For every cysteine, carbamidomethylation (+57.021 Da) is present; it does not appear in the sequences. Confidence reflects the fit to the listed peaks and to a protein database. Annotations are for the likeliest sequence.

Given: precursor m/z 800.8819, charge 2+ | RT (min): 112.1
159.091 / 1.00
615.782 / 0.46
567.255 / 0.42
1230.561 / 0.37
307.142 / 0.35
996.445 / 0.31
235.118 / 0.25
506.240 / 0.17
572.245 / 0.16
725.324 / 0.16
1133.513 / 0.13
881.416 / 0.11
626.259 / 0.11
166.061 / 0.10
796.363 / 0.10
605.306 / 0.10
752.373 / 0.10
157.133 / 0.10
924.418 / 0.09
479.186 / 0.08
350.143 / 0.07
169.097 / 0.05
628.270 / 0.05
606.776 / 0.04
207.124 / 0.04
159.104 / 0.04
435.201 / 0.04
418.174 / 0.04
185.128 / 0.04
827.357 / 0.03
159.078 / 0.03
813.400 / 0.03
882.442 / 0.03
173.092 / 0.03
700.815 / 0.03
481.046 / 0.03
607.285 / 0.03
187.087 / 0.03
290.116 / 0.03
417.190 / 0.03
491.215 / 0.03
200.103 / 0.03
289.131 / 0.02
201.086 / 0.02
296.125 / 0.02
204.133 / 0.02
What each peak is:
307.142	y2 +CK
435.201	y3 +Q
506.240	y4 +A
605.306	y5 +V
752.373	y6 +F
881.416	y7 +E
567.255	y9^2 +HD
1230.561	y10 +P
615.782	y10^2
185.128	b2 +AL
996.445	b8
289.131	y2-H2O
290.116	y2-NH3
417.190	y3-H2O
418.174	y3-NH3
606.776	y10-H2O^2
157.133	a2
200.103	internal AQ
207.124	internal PH-CO
235.118	internal PH
350.143	internal PHD
479.186	internal PHDE
491.215	internal DEFV
626.259	internal PHDEF
725.324	internal PHDEFV
159.091	imm. W
Best match: ALWPHDEFVAQCK, 99%
PTMs: only the fixed ones
Chemical formula: C73H105N19O20S
Explained intensity: 81%
Species: Pseudomonas aeruginosa
Measured neutral mass: 1599.749 Da
Residues the ladder does not order: A1-L2, H5-D6, C12-K13

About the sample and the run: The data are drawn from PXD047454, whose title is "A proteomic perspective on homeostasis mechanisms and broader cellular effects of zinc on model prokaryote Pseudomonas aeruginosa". Taxon: Pseudomonas aeruginosa PAO1. Sample conditions: material: cells; medium: M9 minimal medium; time: 16 h (mid-log phase). The digestion used trypsin. Recorded on Q Exactive.